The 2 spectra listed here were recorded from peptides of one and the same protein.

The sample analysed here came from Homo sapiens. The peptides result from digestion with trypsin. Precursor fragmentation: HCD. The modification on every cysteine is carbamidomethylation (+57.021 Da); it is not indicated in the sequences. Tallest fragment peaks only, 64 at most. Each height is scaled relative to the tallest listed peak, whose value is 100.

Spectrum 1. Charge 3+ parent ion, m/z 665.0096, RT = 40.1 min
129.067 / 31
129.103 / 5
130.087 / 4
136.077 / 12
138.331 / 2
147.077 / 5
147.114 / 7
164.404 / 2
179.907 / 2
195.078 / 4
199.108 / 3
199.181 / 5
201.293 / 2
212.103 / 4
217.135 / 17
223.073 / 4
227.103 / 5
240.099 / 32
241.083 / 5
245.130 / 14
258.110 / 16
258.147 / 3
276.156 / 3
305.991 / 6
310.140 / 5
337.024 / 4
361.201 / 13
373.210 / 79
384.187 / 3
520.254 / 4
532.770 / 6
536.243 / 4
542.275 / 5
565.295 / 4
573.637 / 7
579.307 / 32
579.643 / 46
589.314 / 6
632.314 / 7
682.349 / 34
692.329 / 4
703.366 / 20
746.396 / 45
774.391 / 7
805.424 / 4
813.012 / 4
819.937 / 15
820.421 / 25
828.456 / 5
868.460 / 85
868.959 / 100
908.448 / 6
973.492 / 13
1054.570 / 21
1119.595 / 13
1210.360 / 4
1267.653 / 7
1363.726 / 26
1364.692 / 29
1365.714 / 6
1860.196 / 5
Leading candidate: EQPFSQVLRPEPPDPEK
Confidence in the match: 0.99
Runners-up: none found
Fragment assignments: 868.959 y15++ 13C; 868.460 y15++; 373.210 y3; 579.643 y15+++ 13C; 746.396 y13++; 682.349 y6; 579.307 y15+++; 240.099 b2-H2O; 258.110 b2; 819.937 y14++; 147.114 y1; 589.314 y10++; 532.770 y9++; 908.448 y8; 129.103 y1-H2O; 241.083 b2-NH3; 310.140 int PPD; 130.087 y1-NH3; 258.147 y2-H2O; 276.156 y2

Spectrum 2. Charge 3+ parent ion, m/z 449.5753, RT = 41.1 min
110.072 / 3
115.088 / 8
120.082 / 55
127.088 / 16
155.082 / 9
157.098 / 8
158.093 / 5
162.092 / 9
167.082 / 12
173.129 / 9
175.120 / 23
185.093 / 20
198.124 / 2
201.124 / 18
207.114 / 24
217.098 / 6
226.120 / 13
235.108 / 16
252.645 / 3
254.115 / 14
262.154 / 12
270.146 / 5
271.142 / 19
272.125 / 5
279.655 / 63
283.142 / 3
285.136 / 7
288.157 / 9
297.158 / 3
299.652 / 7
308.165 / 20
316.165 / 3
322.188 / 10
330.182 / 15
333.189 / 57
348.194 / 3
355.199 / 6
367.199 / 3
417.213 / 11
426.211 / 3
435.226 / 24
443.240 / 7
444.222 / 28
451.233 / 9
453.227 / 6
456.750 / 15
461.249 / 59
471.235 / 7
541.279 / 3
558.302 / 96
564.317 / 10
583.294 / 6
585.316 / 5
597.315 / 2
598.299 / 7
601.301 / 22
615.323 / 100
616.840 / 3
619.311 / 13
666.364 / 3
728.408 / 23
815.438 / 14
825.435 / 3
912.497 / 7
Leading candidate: FSLSPSLGPQASR
Confidence in the match: 0.99
Runners-up: none found
Fragment assignments: 615.323 y6; 558.302 y5; 279.655 y5++; 461.249 y4; 333.189 y3; 120.082 imm. F; 444.222 y4-NH3; 207.114 a2; 435.226 b4; 728.408 y7; 175.120 y1; 601.301 b6-H2O; 185.093 int SP; 308.165 y6++; 271.142 y5-NH3++; 201.124 int SL; 235.108 b2; 127.088 int GP-CO; 330.182 b3-H2O; 456.750 y9++; 815.438 y8; 254.115 int SPS-H2O; 226.120 int PQ; 619.311 b6; 167.082 int SP-H2O; 262.154 y2; 417.213 b4-H2O; 155.082 int GP; 173.129 int SL-CO; 288.157 int SLS; 157.098 int SP-CO; 443.240 y4-H2O; 598.299 y6-NH3; 912.497 y9; 299.652 y6-NH3++; 217.098 b2-H2O; 355.199 int PSLG; 158.093 y1-NH3; 272.125 int SPS; 270.146 int SLS-H2O; 348.194 b3; 297.158 int PQA; 283.142 int GPQ; 316.165 y3-NH3; 541.279 y5-NH3; 198.124 int PQ-CO; 597.315 y6-H2O

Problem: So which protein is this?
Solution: Protein FAM53C (FAM53C, Q9NYF3).

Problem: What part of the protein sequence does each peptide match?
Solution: EQPFSQVLRPEPPDPEK (89-105), FSLSPSLGPQASR (231-243).

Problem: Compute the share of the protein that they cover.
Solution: The sequence coverage is 30 of 392 residues, equal to 8%.